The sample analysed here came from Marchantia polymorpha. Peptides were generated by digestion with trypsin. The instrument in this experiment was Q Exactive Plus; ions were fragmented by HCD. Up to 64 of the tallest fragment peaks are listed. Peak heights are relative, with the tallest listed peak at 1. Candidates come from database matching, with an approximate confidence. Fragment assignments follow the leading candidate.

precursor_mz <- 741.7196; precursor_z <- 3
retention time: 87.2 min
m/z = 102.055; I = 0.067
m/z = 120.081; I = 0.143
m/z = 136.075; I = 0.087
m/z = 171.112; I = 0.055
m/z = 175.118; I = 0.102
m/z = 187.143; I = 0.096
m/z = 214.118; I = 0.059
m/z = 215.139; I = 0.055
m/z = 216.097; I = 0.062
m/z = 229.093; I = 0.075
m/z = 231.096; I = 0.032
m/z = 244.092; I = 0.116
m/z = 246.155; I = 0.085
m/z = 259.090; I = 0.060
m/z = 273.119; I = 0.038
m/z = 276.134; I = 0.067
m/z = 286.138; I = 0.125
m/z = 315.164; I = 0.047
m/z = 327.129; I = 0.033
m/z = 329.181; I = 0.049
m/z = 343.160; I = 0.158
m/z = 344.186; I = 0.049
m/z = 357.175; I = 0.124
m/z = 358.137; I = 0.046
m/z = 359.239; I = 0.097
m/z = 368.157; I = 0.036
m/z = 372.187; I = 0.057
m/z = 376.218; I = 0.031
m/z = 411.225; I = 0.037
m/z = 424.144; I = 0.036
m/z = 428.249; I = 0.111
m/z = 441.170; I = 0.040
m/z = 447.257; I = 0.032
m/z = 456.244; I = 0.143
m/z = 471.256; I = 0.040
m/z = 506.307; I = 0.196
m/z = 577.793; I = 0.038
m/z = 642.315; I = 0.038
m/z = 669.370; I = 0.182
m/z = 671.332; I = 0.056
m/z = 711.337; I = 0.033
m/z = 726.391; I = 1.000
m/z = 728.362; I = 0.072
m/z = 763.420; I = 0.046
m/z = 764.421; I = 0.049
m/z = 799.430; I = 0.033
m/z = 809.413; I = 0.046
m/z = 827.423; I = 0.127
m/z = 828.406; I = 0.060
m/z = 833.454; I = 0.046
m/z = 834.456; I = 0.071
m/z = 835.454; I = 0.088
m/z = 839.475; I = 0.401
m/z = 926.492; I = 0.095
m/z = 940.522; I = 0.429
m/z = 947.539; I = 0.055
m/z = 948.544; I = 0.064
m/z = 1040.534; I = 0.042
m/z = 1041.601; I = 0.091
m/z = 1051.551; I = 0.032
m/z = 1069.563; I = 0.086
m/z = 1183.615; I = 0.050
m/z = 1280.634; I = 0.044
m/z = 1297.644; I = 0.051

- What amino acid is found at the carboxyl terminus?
  Arginine (R)

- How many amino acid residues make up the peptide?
  It contains 21 residues.

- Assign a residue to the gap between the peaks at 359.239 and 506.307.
  The peaks are 147.068 apart, matching phenylalanine (F) with residue mass 147.068.

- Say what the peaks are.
  - 726.39: y6
- 940.52: y8
- 839.48: y7
- 506.31: y4
- 669.37: y5
- 343.16: internal GDAV
- 456.24: b5
- 120.08: imm. F
- 827.42: b9
- 286.14: b3
- 357.18: b4
- 244.09: internal NE
- 428.25: a5
- 175.12: y1
- 359.24: y3
- 187.14: internal TL-CO
- 926.49: b10
- 136.08: imm. Y
- 1069.56: y9
- 246.16: y2
- 229.09: internal NN
- 728.36: b8
- 102.06: imm. E
- 216.10: internal SQ
- 214.12: internal VN
- 372.19: internal VSQG
- 671.33: b7
- 171.11: b2
- 215.14: internal TL
- 1297.64: y11
- 1183.62: y10
- 329.18: a4
- 315.16: internal VSQ
- 358.14: internal NNE
- 809.41: b9-H2O
- 1280.63: y11-NH3
- 1040.53: b11
- 273.12: internal SQG
- 368.16: internal GYF
- 799.43: a9
- 1051.55: y9-H2O
- 231.10: internal ET

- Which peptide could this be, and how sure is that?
  1) IGDAVSQGVVNNETLGYFIAR - high, 99%